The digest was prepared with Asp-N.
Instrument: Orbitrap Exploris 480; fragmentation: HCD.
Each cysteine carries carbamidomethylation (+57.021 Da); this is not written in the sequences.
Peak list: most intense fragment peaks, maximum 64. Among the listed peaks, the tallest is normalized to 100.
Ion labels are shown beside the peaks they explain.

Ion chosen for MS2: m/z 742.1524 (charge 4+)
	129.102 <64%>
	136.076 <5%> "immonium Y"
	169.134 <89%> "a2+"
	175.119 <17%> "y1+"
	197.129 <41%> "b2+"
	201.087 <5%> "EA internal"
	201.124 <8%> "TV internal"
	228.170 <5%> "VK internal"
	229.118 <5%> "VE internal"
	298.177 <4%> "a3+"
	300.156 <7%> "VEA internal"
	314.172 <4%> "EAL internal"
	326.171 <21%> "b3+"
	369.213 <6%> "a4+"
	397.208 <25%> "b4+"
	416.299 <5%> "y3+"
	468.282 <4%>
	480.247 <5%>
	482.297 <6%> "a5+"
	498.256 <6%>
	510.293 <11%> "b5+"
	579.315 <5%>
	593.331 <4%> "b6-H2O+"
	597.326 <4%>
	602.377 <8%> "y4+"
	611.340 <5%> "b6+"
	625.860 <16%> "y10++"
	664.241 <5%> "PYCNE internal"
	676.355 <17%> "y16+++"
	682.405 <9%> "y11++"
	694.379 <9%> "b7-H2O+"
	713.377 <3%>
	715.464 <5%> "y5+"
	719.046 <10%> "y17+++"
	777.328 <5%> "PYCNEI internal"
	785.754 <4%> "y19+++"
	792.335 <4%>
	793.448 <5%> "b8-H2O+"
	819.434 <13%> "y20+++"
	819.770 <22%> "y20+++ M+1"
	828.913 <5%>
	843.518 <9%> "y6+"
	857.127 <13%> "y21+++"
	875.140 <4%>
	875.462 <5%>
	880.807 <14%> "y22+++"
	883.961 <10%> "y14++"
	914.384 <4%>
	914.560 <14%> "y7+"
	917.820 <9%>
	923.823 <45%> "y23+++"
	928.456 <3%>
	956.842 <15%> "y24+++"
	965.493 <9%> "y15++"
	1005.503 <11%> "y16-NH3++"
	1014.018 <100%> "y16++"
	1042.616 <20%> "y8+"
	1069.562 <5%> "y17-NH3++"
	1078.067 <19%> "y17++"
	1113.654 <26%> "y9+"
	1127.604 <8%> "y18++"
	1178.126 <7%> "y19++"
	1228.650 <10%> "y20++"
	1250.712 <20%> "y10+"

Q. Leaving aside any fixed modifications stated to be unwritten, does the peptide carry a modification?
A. No, nothing to report.

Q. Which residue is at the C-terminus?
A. Arginine [R].

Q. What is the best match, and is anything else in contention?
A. PVEALTTVKPYCNEIHAQAQLWLKR (confidence 0.99)

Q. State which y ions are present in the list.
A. y1, y3, y4, y5, y6, y7, y8, y9, y10, y11, y14, y15, y16, y17, y18, y19, y20, y21, y22, y23 and y24.

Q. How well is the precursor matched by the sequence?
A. The computed m/z is 742.1484; the error is therefore +5.4 ppm.